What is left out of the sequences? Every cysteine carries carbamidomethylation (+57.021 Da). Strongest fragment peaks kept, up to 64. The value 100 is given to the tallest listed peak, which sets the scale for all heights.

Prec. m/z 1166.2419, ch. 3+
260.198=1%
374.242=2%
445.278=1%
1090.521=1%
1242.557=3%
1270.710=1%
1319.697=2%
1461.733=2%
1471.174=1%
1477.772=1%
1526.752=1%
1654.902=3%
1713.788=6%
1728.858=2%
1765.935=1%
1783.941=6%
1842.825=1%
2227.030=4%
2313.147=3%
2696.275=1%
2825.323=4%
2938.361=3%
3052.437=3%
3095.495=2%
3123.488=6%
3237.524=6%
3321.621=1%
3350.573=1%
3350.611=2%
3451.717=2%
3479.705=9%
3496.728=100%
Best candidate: RTNPEGGETGWGLATADEPMRPGTTLENLANLK
ID confidence: high, 90%
Modified residues: none; Elemental formula: C148H238N44O52S; Share of listed intensity explained: 84%; Bonds covered: 10 of 32; Protein match: 3-oxoadipyl-CoA/3-oxo-5,6-dehydrosuberyl-CoA thiolase (paaJ3, A0ABY3YWU4); Residues whose order the peaks leave open: R1-G12, L13-D17, P19-R21, P22-L26, N28-L29
Explained peaks: precursor = 3496.728 | b31 = 3237.524 | b17 = 1713.788 | b30 = 3123.488 | y16 = 1783.941 | b27 = 2825.323 | b21 = 2227.030 | b29 = 3052.437 | b12 = 1242.557 | y15 = 1654.902 | b32 = 3350.611 | y3 = 374.242 | a30 = 3095.495 | y12 = 1270.710 | b26 = 2696.275 | y2 = 260.198 | y4 = 445.278 | b18 = 1842.825 | y16-18 = 1765.935

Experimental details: Species sampled: Streptomyces rimosus subsp. rimosus. Recorded for this sample: material: cells. Proteins were cut into peptides with trypsin. Spectra were acquired on Q Exactive HF. Note that fragments of known charge are reported as if singly charged.